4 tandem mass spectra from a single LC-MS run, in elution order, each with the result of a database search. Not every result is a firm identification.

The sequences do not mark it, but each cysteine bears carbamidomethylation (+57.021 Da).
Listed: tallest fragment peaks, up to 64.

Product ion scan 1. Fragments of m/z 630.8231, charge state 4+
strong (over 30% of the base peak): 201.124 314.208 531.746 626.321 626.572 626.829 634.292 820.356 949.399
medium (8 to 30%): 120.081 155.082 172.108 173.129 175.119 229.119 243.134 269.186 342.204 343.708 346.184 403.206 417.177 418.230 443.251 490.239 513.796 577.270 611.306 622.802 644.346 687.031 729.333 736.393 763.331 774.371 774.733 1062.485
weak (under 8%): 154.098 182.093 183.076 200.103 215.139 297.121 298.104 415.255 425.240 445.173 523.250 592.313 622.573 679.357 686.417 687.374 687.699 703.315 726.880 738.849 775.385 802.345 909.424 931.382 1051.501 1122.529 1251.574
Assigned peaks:
175.12	y1 +R
343.71	y6^2+
513.80	y9^2+ +PKD
418.23	y11^3+ +PE
726.88	y13^2+ +AE
592.31	y17^3+
644.35	y18^3+ +R
687.03	y19^3+ +Q
200.10	b2 +QA
182.09	b2-H2O
183.08	b2-NH3
297.12	b3-H2O
298.10	b3-NH3
445.17	b4-NH3
729.33	b6-NH3
490.24	b9-H2O^2+
1051.50	b10-NH3
1122.53	b11-NH3
1251.57	b12-NH3
738.85	b14-H2O^2+
909.42	b17-NH3^2+
172.11	a2
626.32	parent-H2O^4+
626.57	parent-NH3^4+
155.08	int PG
523.25	int PPGAAE
120.08	F immonium
What it could be: {"QADFQRPPGAAEPEPKDGGLQRR": "90%"}
Mods: none
Source protein: Leukocyte immunoglobulin-like receptor subfamily B member 4 (LILRB4, Q8NHJ6)

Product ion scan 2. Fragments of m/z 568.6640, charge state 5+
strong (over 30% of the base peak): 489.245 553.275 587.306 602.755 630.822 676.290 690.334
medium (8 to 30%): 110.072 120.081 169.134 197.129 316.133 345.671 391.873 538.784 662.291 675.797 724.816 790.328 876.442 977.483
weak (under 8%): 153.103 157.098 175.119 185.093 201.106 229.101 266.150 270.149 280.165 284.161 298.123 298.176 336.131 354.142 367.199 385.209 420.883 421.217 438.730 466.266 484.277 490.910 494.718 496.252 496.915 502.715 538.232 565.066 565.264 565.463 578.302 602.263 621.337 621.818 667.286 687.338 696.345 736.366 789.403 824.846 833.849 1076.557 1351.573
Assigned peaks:
175.12	y1 +R
496.25	y4 +GTY
553.28	y5 +G
690.33	y6 +H
345.67	y6^2+
789.40	y7 +V
876.44	y8 +S
977.48	y9 +T
489.25	y9^2+
1076.56	y10 +V
538.78	y10^2+
587.31	y11^2+ +P
391.87	y11^3+
630.82	y12^2+ +S
420.88	y12^3+
696.35	y13^2+ +M
496.92	y14^3+ +P
354.14	b3 +SEH
502.72	b9^2+
538.23	b10^2+ +A
602.76	b11^2+ +E
1351.57	b12 +F
676.29	b12^2+
724.82	b13^2+ +P
833.85	b15^2+ +MS
421.22	y3-H2O
578.30	y11-H2O^2+
621.82	y12-H2O^2+
687.34	y13-H2O^2+
336.13	b3-H2O
667.29	b12-H2O^2+
824.85	b15-H2O^2+
565.07	parent-H2O^5+
565.26	parent-NH3^5+
157.10	int SP-CO
169.13	int PV-CO
185.09	int SP
197.13	int PV
201.11	int PM-CO
229.10	int PM
266.15	int SPV-H2O
280.17	int PVT-H2O
284.16	int SPV
298.12	int PMS-H2O
298.18	int PVT
316.13	int PMS
385.21	int SPVT
484.28	int PVTSV
621.34	int PVTSVH
110.07	H immonium
120.08	F immonium
565.46	parent-NH3^5+ iso1
What it could be: {"SEHGAQ[Deamidated]QHQAEFPMSPVTSVHGGTYR": "35%", "SEHGAQQ[Deamidated]HQAEFPMSPVTSVHGGTYR": "35%", "SEHGAQQHQ[Deamidated]AEFPMSPVTSVHGGTYR": "25%"}
Source protein: Leukocyte immunoglobulin-like receptor subfamily B member 4 (LILRB4, Q8NHJ6)

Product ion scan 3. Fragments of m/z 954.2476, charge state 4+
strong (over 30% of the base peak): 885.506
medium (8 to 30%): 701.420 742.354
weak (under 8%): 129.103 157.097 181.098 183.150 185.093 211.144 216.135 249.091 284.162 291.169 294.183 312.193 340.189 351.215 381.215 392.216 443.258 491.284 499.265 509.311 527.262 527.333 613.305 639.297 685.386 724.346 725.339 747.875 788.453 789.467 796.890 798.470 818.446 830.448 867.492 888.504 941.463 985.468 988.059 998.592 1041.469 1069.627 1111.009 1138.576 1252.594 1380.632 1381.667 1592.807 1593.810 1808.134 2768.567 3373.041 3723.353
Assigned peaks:
291.17	y3 +SGK
392.22	y4 +T
491.28	y5 +V
701.42	y7 +PL
351.22	y7^2+
788.45	y8 +S
885.51	y9 +P
443.26	y9^2+
998.59	y10 +L
1069.63	y11 +A
798.47	y16^2+
185.09	b2 +SP
284.16	b3 +V
527.26	b5 +GW
742.35	b7 +SQ
1041.47	b10 +PSD
1592.81	b15
129.10	y1-H2O
867.49	y9-H2O
789.47	y16-H2O^2+
724.35	b7-H2O
157.10	a2
499.27	a5
183.15	int PL-CO
211.14	int PL
216.14	int SK
249.09	int M[Oxidation]T
294.18	int PTL-H2O
312.19	int PTL
340.19	int PLE
639.30	int PSDPLE
1593.81	b15 iso1
What it could be: {"SPVGWSQPSDPLELVM[Oxidation]TGAYSKPTLSALPSPLVTSGK": "90%"}
Mods: oxidation on M16
Source protein: Leukocyte immunoglobulin-like receptor subfamily B member 4 (LILRB4, Q8NHJ6)

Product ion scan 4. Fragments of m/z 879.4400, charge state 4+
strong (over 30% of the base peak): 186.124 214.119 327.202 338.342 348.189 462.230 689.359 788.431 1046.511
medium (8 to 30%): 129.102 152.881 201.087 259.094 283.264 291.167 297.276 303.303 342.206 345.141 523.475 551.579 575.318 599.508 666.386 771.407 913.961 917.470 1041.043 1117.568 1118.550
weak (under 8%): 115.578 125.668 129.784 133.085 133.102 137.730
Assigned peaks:
291.17	y3 +SGK
348.19	y4 +G
462.23	y5 +N
575.32	y6 +L
689.36	y7 +N
788.43	y8 +V
917.47	y9 +E
1046.51	y10 +E
913.96	b17^2+
129.10	y1-H2O
186.12	y2-H2O
771.41	y8-NH3
201.09	int AE
214.12	int VN
259.09	int EE
327.20	int TKP
345.14	int GSAE
What it could be: {"TIGTKPVAHIDQFTADMLGSAELAEEVNLNGSGK selected as M+1": "70%", "TIGTKPVAHIDQ[Deamidated]FTADMLGSAELAEEVNLNGSGK": "20%"}
Source protein: T-complex protein 1 subunit delta (CCT4, P50991)

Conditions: Material from Homo sapiens was analysed. The protease used was trypsin. How were the ions fragmented? By HCD.